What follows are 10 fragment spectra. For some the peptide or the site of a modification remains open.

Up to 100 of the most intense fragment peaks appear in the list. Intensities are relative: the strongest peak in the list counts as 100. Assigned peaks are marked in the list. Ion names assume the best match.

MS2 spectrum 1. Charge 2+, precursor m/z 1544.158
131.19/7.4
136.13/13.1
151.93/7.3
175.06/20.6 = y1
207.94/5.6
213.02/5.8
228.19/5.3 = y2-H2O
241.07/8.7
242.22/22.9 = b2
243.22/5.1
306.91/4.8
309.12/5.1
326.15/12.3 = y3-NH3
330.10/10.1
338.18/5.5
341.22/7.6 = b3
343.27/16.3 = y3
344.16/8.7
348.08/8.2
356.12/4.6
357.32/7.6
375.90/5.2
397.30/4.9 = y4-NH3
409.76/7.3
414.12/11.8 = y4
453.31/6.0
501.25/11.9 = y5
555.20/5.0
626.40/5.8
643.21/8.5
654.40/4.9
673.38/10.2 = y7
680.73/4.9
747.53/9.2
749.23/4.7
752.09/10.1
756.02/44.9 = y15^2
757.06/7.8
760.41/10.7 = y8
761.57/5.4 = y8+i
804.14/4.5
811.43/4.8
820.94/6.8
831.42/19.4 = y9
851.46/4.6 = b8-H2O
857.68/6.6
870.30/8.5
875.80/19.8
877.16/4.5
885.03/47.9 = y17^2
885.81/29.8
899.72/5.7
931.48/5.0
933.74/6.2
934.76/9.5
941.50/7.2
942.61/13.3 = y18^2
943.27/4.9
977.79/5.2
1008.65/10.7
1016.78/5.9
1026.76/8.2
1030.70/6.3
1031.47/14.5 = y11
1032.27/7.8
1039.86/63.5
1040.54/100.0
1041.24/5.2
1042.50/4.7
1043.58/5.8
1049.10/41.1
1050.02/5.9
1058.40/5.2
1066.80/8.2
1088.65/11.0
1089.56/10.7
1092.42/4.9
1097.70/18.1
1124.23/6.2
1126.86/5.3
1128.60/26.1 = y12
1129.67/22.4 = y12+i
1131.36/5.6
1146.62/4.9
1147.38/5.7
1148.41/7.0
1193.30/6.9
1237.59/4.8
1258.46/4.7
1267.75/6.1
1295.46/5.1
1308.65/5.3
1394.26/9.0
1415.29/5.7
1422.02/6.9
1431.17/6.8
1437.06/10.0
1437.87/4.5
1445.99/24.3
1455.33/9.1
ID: IQVQEVDGS[+79.9663]S[+79.9663]DEEPERPAEASATSAPAR isolated at M+1
Probability: 99%
Explained intensity: 30%

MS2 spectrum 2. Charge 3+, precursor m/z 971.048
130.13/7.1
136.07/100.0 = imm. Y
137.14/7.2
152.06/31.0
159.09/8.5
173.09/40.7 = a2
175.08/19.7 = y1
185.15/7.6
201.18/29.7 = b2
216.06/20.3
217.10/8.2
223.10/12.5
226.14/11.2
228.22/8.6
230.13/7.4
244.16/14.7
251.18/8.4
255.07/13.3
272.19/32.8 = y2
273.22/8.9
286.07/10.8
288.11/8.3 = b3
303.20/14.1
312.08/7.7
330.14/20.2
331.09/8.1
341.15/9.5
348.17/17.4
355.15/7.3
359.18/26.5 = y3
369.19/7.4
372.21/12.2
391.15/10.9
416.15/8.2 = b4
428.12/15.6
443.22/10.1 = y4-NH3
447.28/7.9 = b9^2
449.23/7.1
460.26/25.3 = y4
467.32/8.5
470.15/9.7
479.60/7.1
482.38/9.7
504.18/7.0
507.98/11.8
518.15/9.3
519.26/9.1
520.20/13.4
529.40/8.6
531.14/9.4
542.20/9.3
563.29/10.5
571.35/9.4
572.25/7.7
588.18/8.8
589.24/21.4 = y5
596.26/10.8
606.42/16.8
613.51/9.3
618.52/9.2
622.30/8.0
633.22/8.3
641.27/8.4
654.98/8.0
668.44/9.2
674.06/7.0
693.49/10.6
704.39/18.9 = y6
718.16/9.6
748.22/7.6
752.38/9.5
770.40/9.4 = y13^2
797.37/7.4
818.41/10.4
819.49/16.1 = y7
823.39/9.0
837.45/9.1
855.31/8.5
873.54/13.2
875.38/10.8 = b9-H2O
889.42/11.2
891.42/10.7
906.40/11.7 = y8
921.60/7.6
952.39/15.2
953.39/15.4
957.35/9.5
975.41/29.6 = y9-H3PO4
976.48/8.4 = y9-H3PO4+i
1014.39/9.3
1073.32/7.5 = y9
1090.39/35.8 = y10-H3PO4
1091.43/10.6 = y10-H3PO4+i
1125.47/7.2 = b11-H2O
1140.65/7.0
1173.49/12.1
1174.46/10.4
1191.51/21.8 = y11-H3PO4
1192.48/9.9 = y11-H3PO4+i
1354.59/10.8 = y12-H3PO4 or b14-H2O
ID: SISQSSTDSYSSAASYTDS[+79.9663]SDDETSPR
Probability: 80%
Other contenders: SISQSSTDSYSSAASYTDSS[+79.9663]DDETSPR (confidence 10%)
These differ only in where the modification sits.

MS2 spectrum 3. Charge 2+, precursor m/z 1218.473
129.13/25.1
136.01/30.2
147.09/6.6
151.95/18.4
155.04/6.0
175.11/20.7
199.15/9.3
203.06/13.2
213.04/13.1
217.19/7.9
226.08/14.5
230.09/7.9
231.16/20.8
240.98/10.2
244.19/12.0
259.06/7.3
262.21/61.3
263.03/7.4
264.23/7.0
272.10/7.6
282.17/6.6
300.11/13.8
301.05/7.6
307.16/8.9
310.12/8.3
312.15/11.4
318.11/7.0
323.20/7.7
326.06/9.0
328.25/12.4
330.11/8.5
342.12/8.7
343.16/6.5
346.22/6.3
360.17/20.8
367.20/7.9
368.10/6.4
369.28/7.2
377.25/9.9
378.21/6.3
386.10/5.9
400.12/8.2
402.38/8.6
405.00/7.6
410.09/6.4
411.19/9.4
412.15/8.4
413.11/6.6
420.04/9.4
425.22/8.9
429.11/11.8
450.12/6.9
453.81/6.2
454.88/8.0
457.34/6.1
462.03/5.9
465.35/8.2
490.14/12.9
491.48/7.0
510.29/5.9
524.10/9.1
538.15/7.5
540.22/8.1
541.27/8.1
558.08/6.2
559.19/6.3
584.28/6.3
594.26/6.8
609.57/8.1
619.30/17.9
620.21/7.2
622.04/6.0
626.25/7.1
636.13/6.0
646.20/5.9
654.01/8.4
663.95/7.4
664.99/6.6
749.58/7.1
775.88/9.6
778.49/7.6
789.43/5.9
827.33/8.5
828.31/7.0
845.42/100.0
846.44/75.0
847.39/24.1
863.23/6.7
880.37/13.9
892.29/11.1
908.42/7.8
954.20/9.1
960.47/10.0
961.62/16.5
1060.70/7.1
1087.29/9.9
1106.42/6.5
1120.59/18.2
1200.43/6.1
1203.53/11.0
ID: not identified

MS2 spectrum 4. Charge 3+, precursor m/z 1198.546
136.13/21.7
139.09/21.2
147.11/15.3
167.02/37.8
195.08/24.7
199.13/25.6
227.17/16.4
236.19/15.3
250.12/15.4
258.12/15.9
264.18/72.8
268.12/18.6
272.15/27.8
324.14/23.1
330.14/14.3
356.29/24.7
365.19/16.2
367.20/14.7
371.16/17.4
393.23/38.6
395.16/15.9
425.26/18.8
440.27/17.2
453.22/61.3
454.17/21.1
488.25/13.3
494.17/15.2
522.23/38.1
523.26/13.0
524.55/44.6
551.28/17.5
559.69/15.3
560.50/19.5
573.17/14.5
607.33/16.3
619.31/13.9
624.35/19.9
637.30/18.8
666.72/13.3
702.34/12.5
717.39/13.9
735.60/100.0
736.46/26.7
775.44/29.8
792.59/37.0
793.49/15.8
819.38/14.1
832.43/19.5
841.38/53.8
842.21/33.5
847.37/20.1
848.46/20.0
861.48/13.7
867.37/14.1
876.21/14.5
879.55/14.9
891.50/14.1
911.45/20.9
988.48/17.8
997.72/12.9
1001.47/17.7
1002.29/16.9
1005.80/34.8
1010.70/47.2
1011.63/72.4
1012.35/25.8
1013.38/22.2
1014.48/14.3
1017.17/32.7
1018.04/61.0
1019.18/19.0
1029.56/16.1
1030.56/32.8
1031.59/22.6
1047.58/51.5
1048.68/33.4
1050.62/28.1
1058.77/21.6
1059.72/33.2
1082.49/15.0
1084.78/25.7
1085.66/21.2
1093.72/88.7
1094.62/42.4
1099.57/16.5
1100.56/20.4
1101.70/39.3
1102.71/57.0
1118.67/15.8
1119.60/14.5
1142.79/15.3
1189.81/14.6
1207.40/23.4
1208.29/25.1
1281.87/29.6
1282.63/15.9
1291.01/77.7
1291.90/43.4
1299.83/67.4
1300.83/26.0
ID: unknown

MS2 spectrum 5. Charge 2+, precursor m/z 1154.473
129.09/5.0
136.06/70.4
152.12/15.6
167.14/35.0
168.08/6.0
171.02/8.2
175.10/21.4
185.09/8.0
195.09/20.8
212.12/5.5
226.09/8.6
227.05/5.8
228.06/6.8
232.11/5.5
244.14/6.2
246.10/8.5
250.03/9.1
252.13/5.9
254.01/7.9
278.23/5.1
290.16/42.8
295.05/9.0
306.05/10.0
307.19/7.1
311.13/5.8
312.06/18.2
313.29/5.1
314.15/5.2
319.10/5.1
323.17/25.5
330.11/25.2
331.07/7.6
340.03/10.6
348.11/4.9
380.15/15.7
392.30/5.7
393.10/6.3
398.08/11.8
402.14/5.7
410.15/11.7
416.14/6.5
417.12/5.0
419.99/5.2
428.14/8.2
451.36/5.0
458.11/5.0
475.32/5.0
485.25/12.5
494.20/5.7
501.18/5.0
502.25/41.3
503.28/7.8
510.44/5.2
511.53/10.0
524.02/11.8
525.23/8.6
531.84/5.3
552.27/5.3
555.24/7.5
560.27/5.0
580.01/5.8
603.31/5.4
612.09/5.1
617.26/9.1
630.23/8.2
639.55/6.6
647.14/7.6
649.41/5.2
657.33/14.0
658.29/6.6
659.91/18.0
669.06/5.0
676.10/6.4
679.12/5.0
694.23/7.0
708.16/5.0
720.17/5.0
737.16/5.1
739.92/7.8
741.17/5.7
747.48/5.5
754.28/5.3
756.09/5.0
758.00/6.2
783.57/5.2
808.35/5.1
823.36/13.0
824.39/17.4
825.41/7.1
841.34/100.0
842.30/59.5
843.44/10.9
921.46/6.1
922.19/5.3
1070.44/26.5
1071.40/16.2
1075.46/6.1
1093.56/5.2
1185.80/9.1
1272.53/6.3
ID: none found

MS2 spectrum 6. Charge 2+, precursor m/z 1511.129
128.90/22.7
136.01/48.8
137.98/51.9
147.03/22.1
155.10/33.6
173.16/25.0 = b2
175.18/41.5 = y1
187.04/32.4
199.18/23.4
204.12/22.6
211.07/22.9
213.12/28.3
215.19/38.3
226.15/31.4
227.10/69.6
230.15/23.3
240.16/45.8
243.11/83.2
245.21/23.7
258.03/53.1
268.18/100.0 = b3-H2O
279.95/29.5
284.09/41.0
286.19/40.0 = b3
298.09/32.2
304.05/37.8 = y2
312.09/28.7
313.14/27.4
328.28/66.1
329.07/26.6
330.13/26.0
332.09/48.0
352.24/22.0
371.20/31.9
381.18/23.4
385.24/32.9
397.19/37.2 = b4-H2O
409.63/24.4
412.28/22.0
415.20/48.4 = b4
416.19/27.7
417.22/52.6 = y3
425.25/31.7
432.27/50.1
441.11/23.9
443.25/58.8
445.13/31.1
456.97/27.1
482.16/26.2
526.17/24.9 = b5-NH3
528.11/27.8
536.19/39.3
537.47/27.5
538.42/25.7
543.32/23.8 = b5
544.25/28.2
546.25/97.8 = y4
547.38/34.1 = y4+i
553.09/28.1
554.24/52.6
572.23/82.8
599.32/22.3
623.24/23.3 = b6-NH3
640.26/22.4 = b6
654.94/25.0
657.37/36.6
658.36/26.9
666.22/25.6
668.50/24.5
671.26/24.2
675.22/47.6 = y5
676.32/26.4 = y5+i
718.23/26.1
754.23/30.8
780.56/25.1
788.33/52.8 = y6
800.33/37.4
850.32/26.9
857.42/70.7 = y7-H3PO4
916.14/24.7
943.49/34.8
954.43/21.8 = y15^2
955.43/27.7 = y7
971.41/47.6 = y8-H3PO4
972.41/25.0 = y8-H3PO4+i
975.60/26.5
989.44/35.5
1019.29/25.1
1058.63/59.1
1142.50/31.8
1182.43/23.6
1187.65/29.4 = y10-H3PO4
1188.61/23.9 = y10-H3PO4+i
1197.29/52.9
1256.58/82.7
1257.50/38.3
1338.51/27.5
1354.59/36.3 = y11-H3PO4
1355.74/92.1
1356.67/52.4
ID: ATLEQPETDEVEQVS[+79.9663]ESNS[+79.9663]IEELER
Probability: 45%
Other contenders: ATLEQPETDEVEQVS[+79.9663]ES[+79.9663]NSIEELER (confidence 45%)
These differ only in where the modification sits.

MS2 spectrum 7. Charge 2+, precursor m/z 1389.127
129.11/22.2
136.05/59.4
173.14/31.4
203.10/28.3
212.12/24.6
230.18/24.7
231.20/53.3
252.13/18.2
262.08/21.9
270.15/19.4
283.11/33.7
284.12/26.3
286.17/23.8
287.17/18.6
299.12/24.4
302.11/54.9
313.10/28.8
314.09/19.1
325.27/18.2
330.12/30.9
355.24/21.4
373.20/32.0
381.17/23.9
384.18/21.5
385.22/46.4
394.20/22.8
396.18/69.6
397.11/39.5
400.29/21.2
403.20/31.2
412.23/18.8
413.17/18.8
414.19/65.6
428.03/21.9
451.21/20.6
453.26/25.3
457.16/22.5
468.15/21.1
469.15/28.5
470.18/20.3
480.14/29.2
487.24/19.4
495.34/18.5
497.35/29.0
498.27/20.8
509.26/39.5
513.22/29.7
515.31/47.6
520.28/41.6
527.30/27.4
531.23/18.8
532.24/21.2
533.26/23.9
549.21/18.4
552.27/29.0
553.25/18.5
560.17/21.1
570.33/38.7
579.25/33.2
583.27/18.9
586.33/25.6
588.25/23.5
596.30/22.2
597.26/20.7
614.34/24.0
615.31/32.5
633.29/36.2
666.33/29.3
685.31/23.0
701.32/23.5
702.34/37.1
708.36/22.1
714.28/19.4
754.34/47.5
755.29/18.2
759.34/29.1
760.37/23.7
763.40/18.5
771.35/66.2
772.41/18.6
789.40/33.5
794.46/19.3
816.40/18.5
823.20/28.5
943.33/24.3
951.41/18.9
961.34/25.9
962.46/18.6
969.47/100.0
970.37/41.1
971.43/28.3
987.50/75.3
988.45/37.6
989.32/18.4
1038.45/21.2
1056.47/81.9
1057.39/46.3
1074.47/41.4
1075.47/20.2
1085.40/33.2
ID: none found

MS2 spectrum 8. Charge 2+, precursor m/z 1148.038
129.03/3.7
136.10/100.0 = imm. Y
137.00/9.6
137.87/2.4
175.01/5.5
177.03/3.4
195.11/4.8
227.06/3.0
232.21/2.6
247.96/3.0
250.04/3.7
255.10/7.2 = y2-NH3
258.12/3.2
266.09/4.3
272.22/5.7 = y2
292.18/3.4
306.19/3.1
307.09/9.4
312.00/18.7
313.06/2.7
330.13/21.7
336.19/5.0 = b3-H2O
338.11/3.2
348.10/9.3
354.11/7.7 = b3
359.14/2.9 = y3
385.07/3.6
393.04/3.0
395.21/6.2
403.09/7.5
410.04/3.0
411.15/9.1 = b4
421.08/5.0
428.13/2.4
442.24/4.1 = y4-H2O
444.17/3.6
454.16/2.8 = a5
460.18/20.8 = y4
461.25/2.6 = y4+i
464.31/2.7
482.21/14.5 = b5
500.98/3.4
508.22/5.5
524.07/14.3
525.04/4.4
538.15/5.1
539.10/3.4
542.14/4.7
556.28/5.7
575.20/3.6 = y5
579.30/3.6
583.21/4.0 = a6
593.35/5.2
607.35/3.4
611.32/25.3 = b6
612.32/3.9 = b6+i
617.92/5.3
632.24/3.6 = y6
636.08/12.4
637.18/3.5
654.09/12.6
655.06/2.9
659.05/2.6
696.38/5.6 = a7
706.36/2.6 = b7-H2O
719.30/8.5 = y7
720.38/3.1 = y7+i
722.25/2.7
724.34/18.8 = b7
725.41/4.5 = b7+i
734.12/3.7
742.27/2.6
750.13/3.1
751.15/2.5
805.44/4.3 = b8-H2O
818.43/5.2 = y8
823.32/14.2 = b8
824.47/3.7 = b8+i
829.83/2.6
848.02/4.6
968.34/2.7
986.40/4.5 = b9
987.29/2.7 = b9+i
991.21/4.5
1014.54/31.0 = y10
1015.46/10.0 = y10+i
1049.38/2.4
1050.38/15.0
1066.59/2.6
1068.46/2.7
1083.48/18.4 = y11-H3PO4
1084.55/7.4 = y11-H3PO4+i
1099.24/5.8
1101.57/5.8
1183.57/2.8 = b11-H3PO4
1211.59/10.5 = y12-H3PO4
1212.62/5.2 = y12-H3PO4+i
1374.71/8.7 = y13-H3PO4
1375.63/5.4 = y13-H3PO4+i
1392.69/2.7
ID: TDHGAEIVYKS[+79.9663]PVVSGDTSPR
Probability: 99%
Explained intensity: 55%

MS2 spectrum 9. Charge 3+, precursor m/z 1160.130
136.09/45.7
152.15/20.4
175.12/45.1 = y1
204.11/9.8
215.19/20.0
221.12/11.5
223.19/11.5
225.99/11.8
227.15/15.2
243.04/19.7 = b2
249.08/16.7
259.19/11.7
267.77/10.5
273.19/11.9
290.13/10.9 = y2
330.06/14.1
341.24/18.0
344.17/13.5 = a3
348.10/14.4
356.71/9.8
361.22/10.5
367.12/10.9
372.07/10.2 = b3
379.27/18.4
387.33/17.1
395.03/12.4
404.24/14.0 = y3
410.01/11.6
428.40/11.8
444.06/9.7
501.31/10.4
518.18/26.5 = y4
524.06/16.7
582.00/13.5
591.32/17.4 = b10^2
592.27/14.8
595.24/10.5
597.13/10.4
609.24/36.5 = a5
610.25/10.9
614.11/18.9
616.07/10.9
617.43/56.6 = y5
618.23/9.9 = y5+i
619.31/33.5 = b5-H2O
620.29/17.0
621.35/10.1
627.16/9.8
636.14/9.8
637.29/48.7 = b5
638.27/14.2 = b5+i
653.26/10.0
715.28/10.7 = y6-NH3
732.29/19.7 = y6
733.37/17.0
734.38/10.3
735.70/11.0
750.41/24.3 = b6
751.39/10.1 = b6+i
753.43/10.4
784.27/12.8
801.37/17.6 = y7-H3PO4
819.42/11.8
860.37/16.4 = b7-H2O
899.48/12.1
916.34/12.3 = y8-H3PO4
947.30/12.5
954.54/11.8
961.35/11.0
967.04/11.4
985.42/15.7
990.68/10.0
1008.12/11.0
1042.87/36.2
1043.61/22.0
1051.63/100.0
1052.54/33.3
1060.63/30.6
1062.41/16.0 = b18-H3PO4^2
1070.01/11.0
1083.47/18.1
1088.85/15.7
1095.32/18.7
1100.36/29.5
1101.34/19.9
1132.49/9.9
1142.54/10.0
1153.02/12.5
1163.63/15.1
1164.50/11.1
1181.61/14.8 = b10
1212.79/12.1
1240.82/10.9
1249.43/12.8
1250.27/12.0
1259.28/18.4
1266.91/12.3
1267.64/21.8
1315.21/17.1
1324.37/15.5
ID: ELEQHIQTSDPENFQS[+79.9663]EERSDS[+79.9663]DVNNDR
Probability: 80%
Other contenders: ELEQHIQTSDPENFQS[+79.9663]EERS[+79.9663]DSDVNNDR (confidence 20%)
These differ only in where the modification sits.

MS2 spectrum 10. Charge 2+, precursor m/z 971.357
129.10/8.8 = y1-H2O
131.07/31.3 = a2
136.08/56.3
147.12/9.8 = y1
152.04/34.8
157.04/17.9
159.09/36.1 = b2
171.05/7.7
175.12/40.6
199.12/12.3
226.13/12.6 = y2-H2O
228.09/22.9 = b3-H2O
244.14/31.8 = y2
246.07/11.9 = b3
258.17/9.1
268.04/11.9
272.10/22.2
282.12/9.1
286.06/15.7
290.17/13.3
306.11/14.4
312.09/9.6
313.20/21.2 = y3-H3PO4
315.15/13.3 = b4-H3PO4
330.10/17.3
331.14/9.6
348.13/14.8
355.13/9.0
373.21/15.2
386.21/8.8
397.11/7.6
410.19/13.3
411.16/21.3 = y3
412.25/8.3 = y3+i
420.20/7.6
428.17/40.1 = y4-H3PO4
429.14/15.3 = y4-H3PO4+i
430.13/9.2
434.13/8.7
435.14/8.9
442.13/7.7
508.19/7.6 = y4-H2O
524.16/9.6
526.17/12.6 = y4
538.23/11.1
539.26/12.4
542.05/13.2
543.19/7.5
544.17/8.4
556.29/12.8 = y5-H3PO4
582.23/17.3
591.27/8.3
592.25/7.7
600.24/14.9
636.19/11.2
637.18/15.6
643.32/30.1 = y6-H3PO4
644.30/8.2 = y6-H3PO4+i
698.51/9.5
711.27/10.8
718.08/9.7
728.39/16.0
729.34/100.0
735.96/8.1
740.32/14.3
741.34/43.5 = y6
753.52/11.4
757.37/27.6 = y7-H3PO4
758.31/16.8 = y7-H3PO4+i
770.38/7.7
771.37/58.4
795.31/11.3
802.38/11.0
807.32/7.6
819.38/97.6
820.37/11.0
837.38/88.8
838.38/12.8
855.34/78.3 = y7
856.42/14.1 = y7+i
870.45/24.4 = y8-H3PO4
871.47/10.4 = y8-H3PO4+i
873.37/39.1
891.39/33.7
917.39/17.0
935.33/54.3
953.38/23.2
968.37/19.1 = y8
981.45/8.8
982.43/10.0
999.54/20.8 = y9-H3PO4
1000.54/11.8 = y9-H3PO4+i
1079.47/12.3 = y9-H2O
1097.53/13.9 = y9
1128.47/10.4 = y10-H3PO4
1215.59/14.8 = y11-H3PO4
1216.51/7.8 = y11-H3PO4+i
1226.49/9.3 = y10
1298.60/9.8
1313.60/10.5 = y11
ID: SASS[+79.9663]DTSEELNSQDS[+79.9663]PK
Probability: 70%
Other contenders: SAS[+79.9663]SDTSEELNSQDS[+79.9663]PK (confidence 15%); SASSDT[+79.9663]SEELNSQDS[+79.9663]PK (confidence 10%)
These differ only in where the modification sits.

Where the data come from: The sample was obtained from Mus musculus. Acquired on Orbitrap Fusion Lumos. Expect fragment mass errors of up to 0.5 m/z.